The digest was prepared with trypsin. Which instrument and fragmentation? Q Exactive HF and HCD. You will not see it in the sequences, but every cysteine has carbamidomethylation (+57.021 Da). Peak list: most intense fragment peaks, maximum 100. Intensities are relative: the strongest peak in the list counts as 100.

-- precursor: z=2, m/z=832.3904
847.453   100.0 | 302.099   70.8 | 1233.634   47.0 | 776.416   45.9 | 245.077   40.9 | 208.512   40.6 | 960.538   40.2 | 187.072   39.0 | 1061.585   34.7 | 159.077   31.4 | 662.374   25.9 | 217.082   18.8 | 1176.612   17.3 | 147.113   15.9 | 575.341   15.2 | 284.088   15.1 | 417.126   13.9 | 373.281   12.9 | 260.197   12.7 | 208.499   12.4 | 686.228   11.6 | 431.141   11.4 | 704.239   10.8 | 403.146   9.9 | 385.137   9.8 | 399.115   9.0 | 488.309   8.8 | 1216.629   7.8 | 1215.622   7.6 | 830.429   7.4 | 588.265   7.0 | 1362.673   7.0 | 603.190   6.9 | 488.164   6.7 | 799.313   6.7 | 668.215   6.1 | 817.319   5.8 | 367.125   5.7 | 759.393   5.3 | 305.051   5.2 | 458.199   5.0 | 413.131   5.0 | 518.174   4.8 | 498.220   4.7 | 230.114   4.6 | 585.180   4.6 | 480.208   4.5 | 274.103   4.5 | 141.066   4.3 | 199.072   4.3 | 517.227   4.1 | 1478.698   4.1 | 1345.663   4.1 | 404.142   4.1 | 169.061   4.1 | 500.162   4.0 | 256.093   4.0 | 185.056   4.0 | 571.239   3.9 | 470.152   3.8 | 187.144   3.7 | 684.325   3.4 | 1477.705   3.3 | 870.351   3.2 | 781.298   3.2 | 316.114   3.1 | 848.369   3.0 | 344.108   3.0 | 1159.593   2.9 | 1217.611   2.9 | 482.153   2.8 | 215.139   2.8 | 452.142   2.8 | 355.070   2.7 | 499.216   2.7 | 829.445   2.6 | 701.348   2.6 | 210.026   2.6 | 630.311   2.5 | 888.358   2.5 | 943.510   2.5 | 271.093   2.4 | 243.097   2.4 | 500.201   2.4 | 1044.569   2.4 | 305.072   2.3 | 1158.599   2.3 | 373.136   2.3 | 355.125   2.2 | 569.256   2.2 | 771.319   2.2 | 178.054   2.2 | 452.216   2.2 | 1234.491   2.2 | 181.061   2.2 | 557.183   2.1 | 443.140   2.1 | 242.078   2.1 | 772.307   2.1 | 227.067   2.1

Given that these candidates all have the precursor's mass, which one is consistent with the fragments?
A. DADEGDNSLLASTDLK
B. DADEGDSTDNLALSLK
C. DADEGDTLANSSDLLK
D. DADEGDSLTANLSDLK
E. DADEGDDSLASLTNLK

Candidate C, DADEGDTLANSSDLLK. For the b and y ions, the match counts are 12 for A, 12 for B, 22 for C, 13 for D and 12 for E.

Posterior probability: 99%
Peak annotations:
m/z 147.113: y1
m/z 159.077: a2
m/z 169.061: b2-H2O
m/z 187.072: b2
m/z 187.144: internal TL-CO
m/z 199.072: internal DT-H2O
m/z 215.139: internal TL
m/z 217.082: internal DT
m/z 227.067: internal DE-H2O
m/z 245.077: internal DE
m/z 260.197: y2
m/z 274.103: a3
m/z 284.088: b3-H2O
m/z 302.099: b3
m/z 316.114: internal ADE
m/z 373.136: internal ADEG
m/z 373.281: y3
m/z 403.146: a4
m/z 404.142: internal NSSD
m/z 413.131: b4-H2O
m/z 417.126: internal DEGD
m/z 431.141: b4
m/z 470.152: b5-H2O
m/z 488.164: b5
m/z 488.309: y4
m/z 575.341: y5
m/z 585.180: b6-H2O
m/z 603.190: b6
m/z 662.374: y6
m/z 686.228: b7-H2O
m/z 704.239: b7
m/z 759.393: y7-NH3
m/z 776.416: y7
m/z 799.313: b8-H2O
m/z 817.319: b8
m/z 829.445: y8-H2O
m/z 830.429: y8-NH3
m/z 847.453: y8
m/z 870.351: b9-H2O
m/z 888.358: b9
m/z 943.510: y9-NH3
m/z 960.538: y9
m/z 1061.585: y10
m/z 1158.599: y11-H2O
m/z 1159.593: y11-NH3
m/z 1176.612: y11
m/z 1215.622: y12-H2O
m/z 1216.629: y12-H2O isotope
m/z 1233.634: y12
m/z 1362.673: y13
m/z 1477.705: y14
m/z 1478.698: y14 isotope